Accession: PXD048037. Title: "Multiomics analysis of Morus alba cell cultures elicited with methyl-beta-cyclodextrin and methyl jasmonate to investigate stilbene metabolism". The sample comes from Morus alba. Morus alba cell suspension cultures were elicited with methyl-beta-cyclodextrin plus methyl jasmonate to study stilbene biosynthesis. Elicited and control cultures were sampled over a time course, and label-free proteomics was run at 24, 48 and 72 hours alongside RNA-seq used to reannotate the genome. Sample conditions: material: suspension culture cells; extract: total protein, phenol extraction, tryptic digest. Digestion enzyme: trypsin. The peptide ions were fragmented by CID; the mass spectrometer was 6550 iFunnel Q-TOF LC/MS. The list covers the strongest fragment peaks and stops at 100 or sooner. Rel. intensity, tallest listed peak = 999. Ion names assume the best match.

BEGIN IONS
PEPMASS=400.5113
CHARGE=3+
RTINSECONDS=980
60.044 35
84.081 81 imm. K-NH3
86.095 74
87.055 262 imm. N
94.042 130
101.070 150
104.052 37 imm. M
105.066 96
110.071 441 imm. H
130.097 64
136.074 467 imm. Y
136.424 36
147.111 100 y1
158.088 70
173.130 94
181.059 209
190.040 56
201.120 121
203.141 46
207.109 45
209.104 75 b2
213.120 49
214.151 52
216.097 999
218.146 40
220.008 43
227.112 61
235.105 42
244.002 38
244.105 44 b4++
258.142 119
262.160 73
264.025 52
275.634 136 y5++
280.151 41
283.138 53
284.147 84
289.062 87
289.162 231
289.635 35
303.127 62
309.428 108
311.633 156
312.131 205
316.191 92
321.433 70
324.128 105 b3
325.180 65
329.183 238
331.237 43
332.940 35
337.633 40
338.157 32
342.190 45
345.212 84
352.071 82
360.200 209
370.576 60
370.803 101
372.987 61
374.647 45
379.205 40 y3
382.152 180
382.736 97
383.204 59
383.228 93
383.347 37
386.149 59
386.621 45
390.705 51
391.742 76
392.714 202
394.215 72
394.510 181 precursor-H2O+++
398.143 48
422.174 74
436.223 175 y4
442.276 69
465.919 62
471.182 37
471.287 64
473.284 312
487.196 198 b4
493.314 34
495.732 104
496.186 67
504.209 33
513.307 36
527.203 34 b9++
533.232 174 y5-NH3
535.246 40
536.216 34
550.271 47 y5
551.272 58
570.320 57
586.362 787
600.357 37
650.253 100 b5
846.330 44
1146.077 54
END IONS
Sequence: AHDYYNGMTK, 99%
Modifications: none | Molecular formula: C52H74N14O17S | Explained intensity: 25% | Cleavages seen: 7 of 9 | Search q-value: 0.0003 | Measured neutral mass: 1198.512 Da | Order taken from the database: A1-H2, M8-T9